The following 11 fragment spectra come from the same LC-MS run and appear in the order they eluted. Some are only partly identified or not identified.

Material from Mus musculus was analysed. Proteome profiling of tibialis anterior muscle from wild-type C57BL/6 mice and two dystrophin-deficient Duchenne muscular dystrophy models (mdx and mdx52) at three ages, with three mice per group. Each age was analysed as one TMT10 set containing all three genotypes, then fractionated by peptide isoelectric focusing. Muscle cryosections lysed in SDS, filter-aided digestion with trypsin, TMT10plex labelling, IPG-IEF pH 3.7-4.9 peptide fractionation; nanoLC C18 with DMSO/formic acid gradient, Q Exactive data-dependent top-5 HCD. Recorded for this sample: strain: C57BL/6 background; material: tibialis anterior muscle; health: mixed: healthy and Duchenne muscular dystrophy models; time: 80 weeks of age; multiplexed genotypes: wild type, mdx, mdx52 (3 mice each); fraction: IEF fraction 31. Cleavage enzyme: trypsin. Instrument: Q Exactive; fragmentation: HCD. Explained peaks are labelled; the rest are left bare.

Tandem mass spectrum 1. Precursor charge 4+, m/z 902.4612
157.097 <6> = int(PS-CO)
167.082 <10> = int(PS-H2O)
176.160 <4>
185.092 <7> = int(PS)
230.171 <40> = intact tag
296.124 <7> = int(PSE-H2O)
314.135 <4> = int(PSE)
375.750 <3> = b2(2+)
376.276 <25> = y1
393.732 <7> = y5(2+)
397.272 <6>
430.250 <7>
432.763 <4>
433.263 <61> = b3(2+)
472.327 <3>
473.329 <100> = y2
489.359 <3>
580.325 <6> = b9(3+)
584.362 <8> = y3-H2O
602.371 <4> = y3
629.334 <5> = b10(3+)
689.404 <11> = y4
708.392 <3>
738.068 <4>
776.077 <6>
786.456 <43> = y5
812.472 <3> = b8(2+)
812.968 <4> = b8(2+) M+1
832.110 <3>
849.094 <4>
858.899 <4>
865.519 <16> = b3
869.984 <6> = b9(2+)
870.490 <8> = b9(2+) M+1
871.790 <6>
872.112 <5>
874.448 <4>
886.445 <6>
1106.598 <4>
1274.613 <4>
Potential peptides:
1. [TMT6plex]-YK[TMT6plex]DSAQK[TMT6plex]DDM[Oxidation]IFEDC[Carbamidomethyl]GN[Deamidated]VPSEPK[TMT6plex] (0.55)
2. [TMT6plex]-YK[TMT6plex]DSAQK[TMT6plex]DDM[Oxidation]IFEDC[Carbamidomethyl]GNVPSEPK[TMT6plex] isolated at M+1 (0.20)
Either deamidation, or the instrument picked a heavier isotope.

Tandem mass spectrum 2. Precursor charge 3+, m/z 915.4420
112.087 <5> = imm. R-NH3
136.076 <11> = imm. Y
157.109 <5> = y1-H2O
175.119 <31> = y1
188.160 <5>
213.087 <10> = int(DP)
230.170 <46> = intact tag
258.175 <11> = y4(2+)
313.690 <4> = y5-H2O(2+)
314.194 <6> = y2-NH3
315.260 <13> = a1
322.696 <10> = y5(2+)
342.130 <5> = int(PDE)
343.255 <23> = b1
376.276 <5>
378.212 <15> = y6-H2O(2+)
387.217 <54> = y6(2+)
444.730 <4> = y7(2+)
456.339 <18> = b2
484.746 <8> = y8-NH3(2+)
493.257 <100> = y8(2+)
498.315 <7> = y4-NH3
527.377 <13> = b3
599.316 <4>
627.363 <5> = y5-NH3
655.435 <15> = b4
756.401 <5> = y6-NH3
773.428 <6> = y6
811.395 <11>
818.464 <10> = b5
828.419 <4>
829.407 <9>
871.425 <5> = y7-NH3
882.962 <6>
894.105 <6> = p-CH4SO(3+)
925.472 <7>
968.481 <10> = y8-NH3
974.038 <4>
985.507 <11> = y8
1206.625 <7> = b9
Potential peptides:
1. [TMT6plex]-ILAQM[Dioxidation]TGTEYM[Oxidation]QDPDEEALRR (0.90)
Theoretical neutral mass: 2743.2996 Da | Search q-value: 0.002 | From protein: LIM domain-binding protein 3 (Ldb3, Q9JKS4)

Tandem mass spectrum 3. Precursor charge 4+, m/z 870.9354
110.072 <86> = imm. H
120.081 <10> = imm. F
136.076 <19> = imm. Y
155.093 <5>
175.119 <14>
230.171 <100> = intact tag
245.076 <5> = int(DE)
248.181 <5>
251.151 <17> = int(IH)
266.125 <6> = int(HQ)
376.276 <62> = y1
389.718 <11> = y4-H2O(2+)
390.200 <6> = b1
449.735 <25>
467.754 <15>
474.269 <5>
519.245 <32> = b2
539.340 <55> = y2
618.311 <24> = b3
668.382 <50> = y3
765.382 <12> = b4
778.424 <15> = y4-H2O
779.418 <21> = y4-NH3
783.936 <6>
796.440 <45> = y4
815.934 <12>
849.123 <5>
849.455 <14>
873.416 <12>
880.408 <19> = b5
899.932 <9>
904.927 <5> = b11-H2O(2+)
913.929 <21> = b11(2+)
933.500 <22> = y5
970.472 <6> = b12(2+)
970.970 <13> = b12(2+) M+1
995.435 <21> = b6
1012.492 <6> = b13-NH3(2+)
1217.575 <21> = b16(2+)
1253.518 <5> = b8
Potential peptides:
1. [TMT6plex]-C[Carbamidomethyl]EVFDDEEESK[TMT6plex]LTYTEIHQEYK[TMT6plex] isolated at M+1 (0.99)
Theoretical neutral mass: 3478.7059 Da | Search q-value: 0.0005 | From protein: Cilia- and flagella-associated protein 36 (Cfap36, Q8C6E0)

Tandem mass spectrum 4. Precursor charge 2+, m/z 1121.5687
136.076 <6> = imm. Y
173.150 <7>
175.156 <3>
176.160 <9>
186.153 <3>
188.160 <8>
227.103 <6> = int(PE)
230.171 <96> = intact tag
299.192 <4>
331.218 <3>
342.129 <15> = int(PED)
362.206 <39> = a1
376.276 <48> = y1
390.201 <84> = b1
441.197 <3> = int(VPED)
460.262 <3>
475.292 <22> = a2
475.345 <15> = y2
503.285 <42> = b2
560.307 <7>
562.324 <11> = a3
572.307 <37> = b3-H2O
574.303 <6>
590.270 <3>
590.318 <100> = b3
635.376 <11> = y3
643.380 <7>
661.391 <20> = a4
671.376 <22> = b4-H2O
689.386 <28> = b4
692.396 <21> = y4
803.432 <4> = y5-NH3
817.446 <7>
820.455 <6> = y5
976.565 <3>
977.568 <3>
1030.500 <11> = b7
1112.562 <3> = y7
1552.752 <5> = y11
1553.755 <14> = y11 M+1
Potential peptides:
1. [TMT6plex]-C[Carbamidomethyl]ISVPEDVYEQGC[Carbamidomethyl]VK[TMT6plex] isolated at M+1 (0.99)
Theoretical neutral mass: 2240.1223 Da | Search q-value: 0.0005 | From protein: Acetyl-CoA carboxylase 2 (Acacb, E9Q4Z2)

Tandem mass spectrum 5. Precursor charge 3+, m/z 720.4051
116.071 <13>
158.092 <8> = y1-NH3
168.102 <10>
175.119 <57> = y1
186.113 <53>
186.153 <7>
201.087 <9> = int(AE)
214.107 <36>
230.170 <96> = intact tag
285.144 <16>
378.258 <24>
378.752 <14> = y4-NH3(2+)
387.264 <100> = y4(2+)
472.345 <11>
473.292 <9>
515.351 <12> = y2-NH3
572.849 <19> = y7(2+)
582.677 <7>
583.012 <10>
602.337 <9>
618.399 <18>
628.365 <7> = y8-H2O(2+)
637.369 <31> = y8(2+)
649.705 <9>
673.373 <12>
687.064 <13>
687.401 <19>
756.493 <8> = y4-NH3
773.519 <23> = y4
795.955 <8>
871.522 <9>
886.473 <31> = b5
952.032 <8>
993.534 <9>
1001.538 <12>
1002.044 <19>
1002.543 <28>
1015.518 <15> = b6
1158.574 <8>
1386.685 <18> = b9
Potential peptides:
1. [TMT6plex]-IAEK[Succinyl]DEEIEQLK[TMT6plex]R (0.40)

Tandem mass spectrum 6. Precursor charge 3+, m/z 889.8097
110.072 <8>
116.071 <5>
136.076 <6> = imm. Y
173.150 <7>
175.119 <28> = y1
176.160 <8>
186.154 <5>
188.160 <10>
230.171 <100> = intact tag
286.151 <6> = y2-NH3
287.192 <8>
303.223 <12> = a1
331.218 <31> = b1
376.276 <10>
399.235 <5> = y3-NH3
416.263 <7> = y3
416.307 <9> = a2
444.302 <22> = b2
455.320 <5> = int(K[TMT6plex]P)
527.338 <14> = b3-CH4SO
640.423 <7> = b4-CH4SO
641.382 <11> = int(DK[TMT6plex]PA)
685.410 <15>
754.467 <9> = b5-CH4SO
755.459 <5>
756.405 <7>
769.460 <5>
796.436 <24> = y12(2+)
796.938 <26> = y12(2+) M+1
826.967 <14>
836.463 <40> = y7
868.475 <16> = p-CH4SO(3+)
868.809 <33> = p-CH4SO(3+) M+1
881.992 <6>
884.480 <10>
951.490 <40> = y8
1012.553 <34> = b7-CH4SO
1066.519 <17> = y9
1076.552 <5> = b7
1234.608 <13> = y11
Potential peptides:
1. [TMT6plex]-TLM[Oxidation]LNE[Methyl]DK[TMT6plex]PADDYSAVLQR (0.70)
2. [TMT6plex]-TLM[Oxidation]LNED[Methyl]K[TMT6plex]PADDYSAVLQR (0.15)
Positional isomers that this scan does not fully resolve.
From protein: Sarcalumenin (Srl, Q7TQ48)

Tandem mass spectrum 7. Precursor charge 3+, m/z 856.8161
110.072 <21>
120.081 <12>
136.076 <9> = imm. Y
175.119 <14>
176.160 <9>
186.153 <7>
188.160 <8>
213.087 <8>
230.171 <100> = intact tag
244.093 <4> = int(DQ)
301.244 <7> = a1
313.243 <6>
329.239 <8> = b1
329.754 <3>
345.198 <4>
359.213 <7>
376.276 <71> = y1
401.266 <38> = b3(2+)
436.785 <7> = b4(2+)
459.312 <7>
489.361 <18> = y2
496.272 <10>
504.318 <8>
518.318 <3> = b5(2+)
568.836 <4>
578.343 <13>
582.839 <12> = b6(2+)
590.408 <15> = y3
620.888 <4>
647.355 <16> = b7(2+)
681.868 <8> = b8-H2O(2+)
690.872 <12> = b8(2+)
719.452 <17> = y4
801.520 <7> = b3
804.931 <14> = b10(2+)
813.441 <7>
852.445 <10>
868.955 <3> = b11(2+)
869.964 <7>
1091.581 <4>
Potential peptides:
1. [TMT6plex]-VK[TMT6plex]N[Deamidated]AYEESLDQLETLK[TMT6plex] (0.99)
Theoretical neutral mass: 2567.4303 Da | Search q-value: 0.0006 | From protein: Myosin-4 (Myh4, Q5SX39)

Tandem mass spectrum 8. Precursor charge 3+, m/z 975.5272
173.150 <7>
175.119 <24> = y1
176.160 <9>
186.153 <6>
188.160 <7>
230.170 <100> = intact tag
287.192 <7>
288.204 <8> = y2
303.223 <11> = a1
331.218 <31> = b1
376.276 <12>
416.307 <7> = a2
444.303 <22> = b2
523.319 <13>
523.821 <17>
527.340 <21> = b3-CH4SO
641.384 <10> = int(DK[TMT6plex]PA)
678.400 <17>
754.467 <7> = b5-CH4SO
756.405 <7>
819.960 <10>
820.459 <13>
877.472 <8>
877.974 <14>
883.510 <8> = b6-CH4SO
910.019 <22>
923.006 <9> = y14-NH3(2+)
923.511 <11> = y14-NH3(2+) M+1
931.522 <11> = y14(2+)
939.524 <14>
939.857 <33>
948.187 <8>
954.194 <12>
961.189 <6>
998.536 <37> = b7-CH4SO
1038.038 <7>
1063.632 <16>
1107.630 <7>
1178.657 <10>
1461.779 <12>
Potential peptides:
1. [TMT6plex]-TLM[Oxidation]LNEDK[TMT6plex]PADDYSAVLQ[Deamidated]RLR isolated at M+1 (0.30)

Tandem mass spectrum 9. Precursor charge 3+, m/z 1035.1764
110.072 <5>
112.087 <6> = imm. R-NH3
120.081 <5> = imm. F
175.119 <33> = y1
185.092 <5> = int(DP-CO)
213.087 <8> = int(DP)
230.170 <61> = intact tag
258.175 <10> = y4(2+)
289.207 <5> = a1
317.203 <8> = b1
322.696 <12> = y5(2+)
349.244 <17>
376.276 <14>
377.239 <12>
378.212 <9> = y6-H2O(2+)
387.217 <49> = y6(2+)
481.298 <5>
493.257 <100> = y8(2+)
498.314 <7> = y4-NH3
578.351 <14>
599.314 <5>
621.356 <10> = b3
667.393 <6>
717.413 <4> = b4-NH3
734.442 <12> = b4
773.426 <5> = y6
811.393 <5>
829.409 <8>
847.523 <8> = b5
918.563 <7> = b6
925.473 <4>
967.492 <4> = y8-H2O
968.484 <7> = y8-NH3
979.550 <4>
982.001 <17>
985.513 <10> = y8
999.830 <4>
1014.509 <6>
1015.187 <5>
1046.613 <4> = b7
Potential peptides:
1. [TMT6plex]-SFR[Deamidated]ILAQM[Oxidation]TGTEYMQDPDEEALRR (0.20)
2. [TMT6plex]-SFR[Deamidated]ILAQMTGTEYM[Oxidation]QDPDEEALRR (0.15)
Positional isomers that this scan does not fully resolve.

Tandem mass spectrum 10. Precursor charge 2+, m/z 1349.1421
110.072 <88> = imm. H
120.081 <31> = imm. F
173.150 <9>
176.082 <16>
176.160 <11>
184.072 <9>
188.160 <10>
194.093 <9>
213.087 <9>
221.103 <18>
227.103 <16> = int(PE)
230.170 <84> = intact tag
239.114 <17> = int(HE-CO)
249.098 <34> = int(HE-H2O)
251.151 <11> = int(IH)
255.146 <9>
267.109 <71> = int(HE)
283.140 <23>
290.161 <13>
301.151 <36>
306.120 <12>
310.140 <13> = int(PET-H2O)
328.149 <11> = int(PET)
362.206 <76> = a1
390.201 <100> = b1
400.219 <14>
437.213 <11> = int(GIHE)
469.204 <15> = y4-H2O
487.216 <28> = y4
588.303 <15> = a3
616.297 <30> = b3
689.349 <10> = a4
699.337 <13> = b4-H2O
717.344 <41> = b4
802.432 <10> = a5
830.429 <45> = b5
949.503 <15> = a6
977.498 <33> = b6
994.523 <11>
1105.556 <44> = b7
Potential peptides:
1. [TMT6plex]-C[Carbamidomethyl]PETLFQPSFIGM[Oxidation]ESAGIHETT (0.80)
2. [TMT6plex]-C[Carbamidomethyl]PETLFQP[Oxidation]SFIGMESAGIHETT (0.05)
Positional isomers that this scan does not fully resolve.

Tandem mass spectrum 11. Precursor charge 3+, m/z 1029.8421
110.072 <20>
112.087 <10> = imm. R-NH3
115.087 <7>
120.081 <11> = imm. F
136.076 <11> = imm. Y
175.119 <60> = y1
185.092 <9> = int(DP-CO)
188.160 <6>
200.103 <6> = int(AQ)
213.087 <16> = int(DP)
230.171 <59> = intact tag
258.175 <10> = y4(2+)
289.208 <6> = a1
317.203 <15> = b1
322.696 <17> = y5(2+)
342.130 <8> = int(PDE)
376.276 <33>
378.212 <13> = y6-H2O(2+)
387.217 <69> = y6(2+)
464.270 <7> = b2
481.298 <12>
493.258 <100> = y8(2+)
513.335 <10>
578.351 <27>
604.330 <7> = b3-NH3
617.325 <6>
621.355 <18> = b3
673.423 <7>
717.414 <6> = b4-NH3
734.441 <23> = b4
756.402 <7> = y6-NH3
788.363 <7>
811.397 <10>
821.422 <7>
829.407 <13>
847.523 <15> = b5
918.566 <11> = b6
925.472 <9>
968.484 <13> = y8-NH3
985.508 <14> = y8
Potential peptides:
1. [TMT6plex]-SFR[Deamidated]ILAQMTGTEYMQDPDEEALRR (0.35)